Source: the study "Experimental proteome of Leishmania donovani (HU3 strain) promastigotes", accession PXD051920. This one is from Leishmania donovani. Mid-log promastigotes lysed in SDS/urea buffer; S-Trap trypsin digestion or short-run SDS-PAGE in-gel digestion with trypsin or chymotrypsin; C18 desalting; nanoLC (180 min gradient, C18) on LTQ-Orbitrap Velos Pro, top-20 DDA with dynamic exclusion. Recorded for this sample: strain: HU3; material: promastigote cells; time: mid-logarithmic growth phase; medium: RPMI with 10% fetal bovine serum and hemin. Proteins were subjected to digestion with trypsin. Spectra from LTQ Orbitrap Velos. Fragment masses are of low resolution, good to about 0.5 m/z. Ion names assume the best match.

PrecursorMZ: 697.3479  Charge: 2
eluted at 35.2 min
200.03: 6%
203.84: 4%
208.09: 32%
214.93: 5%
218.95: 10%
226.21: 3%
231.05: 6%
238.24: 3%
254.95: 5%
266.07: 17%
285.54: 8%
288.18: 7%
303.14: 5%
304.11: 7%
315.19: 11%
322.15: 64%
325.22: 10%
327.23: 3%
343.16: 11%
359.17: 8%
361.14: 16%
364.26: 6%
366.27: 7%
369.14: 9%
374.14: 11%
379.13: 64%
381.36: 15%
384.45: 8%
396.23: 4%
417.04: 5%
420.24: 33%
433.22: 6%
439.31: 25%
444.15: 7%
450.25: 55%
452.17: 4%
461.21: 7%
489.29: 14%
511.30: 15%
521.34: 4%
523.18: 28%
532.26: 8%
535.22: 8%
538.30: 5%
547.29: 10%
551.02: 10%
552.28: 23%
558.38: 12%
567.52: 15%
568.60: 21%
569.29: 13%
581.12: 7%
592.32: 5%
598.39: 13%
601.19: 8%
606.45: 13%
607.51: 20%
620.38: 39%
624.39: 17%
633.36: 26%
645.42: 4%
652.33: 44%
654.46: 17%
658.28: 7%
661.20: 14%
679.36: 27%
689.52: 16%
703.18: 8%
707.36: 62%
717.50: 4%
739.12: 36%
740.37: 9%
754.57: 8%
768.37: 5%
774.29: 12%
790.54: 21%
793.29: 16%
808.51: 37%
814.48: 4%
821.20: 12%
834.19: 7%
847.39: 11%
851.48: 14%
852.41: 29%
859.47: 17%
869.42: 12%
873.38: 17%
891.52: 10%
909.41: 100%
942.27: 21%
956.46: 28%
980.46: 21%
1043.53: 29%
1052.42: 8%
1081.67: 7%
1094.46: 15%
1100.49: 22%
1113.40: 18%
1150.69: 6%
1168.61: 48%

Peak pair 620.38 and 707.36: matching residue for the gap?
The observed gap, 86.98, agrees with the residue mass of serine (S), 87.03.

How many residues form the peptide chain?
Peptide length = 14 residues.

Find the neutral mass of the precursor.
1392.681 Da; that is (m/z − 1.00728) times 2.

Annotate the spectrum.
420.24: y4
620.38: y6 +IS
707.36: y7 +S
808.51: y8 +T
909.41: y9 +T
980.46: y10 +A
1081.67: y11 +T
1168.61: y12 +S
633.36: y13++ +P
226.21: b2 +QP
774.29: b8
315.19: y3-H2O
489.29: y5-H2O
891.52: y9-H2O
208.09: b2-H2O
396.23: b4-H2O
569.29: b6-NH3
869.42: b9-H2O
956.46: b10-H2O
1043.53: b11-H2O
1100.49: b12-H2O
558.38: a6
859.47: a9

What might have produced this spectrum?
QPSTATTSISSGEK (prob. 99%)

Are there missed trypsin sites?
Missed sites: 0.

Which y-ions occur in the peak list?
y4, y6, y7, y8, y9, y10, y11, y12 and y13.